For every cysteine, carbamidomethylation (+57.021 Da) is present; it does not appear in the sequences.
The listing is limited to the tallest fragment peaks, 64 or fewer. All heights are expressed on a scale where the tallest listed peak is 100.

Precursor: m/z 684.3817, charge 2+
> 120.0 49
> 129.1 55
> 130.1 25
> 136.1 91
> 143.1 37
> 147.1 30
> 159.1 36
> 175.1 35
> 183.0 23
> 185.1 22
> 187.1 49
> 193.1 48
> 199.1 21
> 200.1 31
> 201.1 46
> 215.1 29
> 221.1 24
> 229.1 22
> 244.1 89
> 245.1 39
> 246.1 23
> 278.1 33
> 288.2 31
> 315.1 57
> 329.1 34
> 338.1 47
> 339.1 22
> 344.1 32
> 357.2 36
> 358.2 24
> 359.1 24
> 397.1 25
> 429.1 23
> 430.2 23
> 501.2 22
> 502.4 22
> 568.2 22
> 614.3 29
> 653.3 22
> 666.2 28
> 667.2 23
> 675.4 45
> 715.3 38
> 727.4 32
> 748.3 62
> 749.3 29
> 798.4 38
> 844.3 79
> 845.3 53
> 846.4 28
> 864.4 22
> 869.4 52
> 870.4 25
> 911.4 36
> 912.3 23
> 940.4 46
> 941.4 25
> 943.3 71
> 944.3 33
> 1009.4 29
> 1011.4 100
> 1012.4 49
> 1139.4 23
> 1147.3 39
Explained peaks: y11 1011.4, b3 244.1, y3 315.1, y1-H2O 129.1, y9 869.4, y11 M+1 1012.4, b2 187.1, y10 940.4, p-H2O(2+) 675.4, y8 798.4, b4 357.2, a2 159.1, y7 727.4, y2-H2O 200.1, y1 147.1, y6 614.3, y9 M+1 870.4, y10 M+1 941.4, y5 501.2
Call: DAGIAAAAILADPAK
P(correct): 0.99
Elemental formula: C60H102N16O20
Calculated monoisotopic mass: 1366.7456 Da
Precursor error: +2.4 ppm
Source protein: NmrA-like family domain-containing protein 1 (A0A913XKA7)

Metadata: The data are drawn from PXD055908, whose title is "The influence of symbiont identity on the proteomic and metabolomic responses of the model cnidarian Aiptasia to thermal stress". Sample origin: Exaiptasia diaphana. The sample: material: host tissue fraction (symbionts removed). Proteolysis: trypsin. Acquisition: HCD on Orbitrap Fusion Lumos. MS2 resolution: low (0.5 m/z tolerance).